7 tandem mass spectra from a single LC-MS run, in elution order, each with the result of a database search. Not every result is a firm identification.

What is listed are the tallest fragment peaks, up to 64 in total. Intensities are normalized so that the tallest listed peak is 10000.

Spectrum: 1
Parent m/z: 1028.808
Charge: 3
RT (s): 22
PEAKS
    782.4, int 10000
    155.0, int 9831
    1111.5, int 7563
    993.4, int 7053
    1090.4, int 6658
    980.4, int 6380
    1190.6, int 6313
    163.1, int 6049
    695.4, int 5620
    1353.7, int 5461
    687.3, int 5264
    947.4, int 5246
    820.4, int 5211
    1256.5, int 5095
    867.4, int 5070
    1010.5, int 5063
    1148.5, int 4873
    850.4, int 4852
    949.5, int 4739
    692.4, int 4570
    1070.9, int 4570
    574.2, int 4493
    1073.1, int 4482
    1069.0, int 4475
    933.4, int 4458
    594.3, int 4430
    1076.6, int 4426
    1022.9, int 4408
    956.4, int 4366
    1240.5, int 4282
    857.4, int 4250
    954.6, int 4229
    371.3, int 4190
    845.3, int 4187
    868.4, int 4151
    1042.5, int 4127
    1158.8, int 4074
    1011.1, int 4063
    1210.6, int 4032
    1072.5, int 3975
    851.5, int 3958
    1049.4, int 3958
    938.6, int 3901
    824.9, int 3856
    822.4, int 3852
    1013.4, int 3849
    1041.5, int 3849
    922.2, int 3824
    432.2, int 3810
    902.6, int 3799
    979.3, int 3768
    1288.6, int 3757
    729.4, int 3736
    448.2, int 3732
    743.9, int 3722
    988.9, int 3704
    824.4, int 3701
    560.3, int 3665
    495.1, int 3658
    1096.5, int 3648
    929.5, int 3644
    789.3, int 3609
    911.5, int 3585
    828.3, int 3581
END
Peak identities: 448.2 -> y4 | 1041.5 -> y9 | 1256.5 -> y11 +QS | 820.4 -> y15²⁺ | 1090.4 -> b9 | 822.4 -> b15²⁺
Likeliest peptide: C[Carbamidomethyl]FGFVSYDNPVSAQAAIQSM[Oxidation]NGFQIGMK selected as M+1
Chance of being right: 55%
Other contenders: nothing close

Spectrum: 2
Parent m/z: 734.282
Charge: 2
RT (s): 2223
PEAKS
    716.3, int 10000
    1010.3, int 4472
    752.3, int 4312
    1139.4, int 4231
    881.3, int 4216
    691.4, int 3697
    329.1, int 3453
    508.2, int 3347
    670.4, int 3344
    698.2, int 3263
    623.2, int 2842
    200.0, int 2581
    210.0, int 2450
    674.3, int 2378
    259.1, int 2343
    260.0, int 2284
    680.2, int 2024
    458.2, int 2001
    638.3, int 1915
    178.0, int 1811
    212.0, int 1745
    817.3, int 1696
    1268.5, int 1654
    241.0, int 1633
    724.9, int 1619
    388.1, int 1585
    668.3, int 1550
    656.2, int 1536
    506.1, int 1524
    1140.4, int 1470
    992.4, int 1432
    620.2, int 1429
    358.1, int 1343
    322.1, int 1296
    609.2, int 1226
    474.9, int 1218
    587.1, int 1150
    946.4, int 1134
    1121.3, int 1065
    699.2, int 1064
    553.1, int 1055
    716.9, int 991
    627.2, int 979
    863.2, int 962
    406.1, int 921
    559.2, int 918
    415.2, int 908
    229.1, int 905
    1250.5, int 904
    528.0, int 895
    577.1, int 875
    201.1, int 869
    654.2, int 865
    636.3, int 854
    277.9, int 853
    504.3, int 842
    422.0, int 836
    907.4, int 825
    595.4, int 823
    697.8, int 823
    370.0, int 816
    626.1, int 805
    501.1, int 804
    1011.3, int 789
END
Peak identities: 322.1 -> y2 +M[Oxidation]R | 508.2 -> y4 +GE | 623.2 -> y5 +D | 752.3 -> y6 +E | 881.3 -> y7 +E | 1010.3 -> y8 +E | 1139.4 -> y9 +E | 1268.5 -> y10 +E | 200.0 -> b2 +[Carbamyl]-GV | 329.1 -> b3 +E | 458.2 -> b4 +E | 587.1 -> b5 +E | 716.3 -> b6 +E | 992.4 -> y8-H2O | 1250.5 -> y10-H2O | 698.2 -> b6-H2O | 559.2 -> a5 | 699.2 -> b6-H2O M+1 | 1011.3 -> y8 M+1 | 1140.4 -> y9 M+1
Likeliest peptide: [Carbamyl]-GVEEEEEDGEM[Oxidation]R
Chance of being right: 85%
Other contenders: nothing close

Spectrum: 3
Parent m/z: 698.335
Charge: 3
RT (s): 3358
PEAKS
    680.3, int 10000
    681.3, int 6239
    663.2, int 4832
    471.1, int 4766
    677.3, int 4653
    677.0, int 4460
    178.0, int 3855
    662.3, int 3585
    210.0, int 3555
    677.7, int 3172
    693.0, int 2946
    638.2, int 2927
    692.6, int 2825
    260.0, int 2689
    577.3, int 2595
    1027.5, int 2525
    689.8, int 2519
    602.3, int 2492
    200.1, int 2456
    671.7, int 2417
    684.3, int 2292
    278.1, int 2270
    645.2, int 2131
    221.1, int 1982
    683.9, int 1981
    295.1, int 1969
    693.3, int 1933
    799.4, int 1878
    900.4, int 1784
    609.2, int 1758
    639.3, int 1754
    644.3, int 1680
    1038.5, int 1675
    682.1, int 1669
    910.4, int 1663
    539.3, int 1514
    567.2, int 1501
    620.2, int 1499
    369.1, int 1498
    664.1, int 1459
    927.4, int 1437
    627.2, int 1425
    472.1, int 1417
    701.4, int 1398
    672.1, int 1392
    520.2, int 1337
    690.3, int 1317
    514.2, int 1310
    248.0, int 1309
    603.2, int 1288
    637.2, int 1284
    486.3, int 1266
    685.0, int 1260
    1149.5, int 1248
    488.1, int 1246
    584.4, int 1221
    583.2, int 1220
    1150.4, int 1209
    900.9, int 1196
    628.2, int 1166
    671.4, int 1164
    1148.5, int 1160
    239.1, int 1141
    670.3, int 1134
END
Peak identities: 520.2 -> y4 | 910.4 -> y7 +AYR | 1038.5 -> y8 +Q | 200.1 -> b1 +[Carbamyl]-R | 539.3 -> b4 +PLE | 670.3 -> b5 +M | 799.4 -> b6 +E | 927.4 -> b7 +Q | 900.4 -> b14²⁺ | 692.6 -> parent-H2O³⁺
Likeliest peptide: [Carbamyl]-RPLEMEQQQAYRPEM[Oxidation]K
Chance of being right: 35%
Other contenders: nothing close

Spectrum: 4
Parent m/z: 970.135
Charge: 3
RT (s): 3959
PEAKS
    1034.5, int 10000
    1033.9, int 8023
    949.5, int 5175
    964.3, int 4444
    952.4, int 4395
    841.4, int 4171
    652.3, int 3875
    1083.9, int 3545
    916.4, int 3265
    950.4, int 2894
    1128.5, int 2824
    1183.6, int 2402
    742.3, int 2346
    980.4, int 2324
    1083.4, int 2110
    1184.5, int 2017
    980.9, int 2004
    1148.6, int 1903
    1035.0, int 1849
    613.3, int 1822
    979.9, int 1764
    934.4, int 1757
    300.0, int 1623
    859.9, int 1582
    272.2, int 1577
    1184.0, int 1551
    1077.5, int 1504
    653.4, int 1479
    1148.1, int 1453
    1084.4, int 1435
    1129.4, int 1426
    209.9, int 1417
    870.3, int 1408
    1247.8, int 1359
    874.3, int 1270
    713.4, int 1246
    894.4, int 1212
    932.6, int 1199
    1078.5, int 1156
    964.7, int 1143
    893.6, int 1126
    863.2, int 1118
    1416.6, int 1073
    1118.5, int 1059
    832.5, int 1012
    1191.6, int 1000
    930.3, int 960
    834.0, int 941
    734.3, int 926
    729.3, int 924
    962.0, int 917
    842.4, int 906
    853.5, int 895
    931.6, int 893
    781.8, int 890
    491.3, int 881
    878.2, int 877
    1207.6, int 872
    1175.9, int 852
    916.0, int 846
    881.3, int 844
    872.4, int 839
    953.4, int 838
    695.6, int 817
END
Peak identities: none
Likeliest peptide: no reliable match

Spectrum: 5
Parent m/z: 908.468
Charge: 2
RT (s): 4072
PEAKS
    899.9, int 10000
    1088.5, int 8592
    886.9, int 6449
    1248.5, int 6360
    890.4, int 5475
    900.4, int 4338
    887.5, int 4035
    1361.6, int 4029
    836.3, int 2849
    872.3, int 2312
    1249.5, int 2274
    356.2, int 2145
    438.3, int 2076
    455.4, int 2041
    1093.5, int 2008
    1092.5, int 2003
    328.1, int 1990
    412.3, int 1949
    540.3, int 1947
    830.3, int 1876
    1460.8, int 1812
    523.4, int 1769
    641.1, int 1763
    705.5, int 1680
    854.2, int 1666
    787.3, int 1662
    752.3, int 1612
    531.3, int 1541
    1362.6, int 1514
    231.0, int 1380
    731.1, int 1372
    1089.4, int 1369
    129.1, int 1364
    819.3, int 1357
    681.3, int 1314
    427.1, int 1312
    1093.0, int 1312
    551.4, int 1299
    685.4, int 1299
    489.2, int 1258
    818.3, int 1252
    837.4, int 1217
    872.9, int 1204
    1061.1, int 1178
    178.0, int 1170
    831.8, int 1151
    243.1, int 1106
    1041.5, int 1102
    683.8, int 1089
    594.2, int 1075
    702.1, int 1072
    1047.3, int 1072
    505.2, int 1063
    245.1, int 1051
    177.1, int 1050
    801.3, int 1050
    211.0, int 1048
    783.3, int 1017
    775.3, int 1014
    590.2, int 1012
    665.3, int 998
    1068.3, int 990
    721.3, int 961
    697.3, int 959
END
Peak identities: none
Likeliest peptide: unknown

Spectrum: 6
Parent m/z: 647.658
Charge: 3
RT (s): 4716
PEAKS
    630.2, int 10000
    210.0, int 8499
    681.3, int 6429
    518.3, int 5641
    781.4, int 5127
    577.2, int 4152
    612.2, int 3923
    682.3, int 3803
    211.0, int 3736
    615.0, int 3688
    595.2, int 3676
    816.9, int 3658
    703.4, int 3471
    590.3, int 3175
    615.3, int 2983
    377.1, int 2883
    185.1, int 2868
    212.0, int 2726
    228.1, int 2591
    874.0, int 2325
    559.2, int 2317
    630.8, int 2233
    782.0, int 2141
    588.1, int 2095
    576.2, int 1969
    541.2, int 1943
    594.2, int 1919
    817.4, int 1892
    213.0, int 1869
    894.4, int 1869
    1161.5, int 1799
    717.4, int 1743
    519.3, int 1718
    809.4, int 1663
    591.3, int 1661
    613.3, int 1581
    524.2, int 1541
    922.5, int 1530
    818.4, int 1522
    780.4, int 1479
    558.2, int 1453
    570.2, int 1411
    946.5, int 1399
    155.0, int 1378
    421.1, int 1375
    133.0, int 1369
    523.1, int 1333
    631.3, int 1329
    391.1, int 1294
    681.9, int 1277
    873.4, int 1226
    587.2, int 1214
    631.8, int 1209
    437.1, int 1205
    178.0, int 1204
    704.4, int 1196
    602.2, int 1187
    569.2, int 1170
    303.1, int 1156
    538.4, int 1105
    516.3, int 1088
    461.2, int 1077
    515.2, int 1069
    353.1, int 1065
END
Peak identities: 303.1 -> y2 +QR | 461.2 -> y4 +SA | 518.3 -> y5 +G | 681.3 -> y6 +Y | 780.4 -> y7 +V | 894.4 -> y8 +N | 590.3 -> b4 | 703.4 -> b5 +L | 946.5 -> b7 +DQ | 524.2 -> b8²⁺ +T | 1161.5 -> b9 +N | 630.8 -> b10²⁺ +V | 519.3 -> y5 M+1 | 704.4 -> b5 M+1
Likeliest peptide: [Carbamyl]-RNYILDQTNVYGSAQR
Chance of being right: 55%
Other contenders: nothing close

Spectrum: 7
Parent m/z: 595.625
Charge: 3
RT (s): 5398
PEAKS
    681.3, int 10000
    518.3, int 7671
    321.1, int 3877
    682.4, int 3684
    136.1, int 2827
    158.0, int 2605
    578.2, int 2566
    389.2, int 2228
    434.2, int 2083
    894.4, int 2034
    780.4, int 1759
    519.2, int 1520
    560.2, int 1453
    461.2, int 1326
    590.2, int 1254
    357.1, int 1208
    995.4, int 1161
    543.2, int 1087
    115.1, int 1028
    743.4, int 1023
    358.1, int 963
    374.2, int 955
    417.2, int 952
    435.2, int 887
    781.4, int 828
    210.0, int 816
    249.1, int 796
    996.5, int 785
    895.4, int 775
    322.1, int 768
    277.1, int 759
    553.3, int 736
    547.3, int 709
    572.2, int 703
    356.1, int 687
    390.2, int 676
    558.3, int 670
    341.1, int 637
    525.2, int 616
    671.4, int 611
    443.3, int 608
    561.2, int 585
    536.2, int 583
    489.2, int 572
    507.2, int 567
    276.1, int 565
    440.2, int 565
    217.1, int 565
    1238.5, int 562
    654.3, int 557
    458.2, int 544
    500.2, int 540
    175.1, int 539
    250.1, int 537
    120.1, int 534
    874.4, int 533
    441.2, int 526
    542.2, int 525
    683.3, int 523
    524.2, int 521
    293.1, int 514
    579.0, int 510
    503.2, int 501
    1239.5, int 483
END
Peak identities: 175.1 -> y1 +R | 374.2 -> y3 +AQ | 461.2 -> y4 +S | 518.3 -> y5 +G | 681.3 -> y6 +Y | 341.1 -> y6²⁺ | 780.4 -> y7 +V | 894.4 -> y8 +N | 995.4 -> y9 +T | 1238.5 -> y11 +DQ | 158.0 -> b1 +[Carbamyl]-N | 321.1 -> b2 +Y | 434.2 -> b3 +I | 547.3 -> b4 +L | 503.2 -> b8²⁺ | 356.1 -> y3-H2O | 357.1 -> y3-NH3 | 443.3 -> y4-H2O | 500.2 -> y5-H2O | 489.2 -> y9-H2O²⁺ | 417.2 -> b3-NH3 | 874.4 -> b7-NH3 | 293.1 -> a2 | 136.1 -> Y immonium | 519.2 -> y5 M+1 | 682.4 -> y6 M+1 | 781.4 -> y7 M+1 | 895.4 -> y8 M+1 | 996.5 -> y9 M+1 | 1239.5 -> y11 M+1
Likeliest peptide: [Carbamyl]-NYILDQTNVYGSAQR
Chance of being right: 85%
Other contenders: nothing close

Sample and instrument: The material is from Homo sapiens. The protease used was trypsin. The fragmentation method was HCD, and the measurements were made on Orbitrap Fusion Lumos. Fragments were measured at unit resolution, so match them within 0.5 m/z.